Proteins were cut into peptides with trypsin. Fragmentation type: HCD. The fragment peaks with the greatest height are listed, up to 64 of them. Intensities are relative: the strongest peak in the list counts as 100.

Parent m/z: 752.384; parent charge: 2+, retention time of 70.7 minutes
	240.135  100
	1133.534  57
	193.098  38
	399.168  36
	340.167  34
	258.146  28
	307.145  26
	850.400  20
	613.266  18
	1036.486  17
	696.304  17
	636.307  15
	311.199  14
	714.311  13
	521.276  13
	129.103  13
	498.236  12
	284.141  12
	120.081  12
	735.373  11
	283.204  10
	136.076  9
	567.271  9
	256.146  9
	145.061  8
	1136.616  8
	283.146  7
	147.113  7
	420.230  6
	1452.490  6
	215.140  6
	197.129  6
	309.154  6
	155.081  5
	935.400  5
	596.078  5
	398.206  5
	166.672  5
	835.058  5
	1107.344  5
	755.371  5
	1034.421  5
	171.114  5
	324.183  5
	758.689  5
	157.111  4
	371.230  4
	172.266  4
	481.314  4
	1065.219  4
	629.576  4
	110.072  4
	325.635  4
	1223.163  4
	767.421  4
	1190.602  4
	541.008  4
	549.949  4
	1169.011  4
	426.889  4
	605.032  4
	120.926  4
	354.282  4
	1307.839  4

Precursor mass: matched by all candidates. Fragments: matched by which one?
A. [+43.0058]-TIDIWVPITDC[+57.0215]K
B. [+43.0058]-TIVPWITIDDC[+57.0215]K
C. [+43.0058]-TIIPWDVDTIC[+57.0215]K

C, i.e. [+43.0058]-TIIPWDVDTIC[+57.0215]K. The matched b and y ions number 5 for A, 4 for B and 13 for C.

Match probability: 99%
Assigned peaks: 129.103 [y1-H2O], 145.061 [b1], 147.113 [y1], 197.129 [TI-H2O internal], 215.140 [TI internal], 240.135 [b2-H2O], 256.146 [PW-CO internal], 258.146 [b2], 284.141 [PW internal], 307.145 [y2], 371.230 [b3], 399.168 [PWD internal], 420.230 [y3], 498.236 [PWDV internal], 521.276 [y4], 567.271 [y9²⁺], 613.266 [PWDVD internal], 636.307 [y5], 714.311 [PWDVDT internal], 735.373 [y6], 850.400 [y7], 1036.486 [y8], 1133.534 [y9]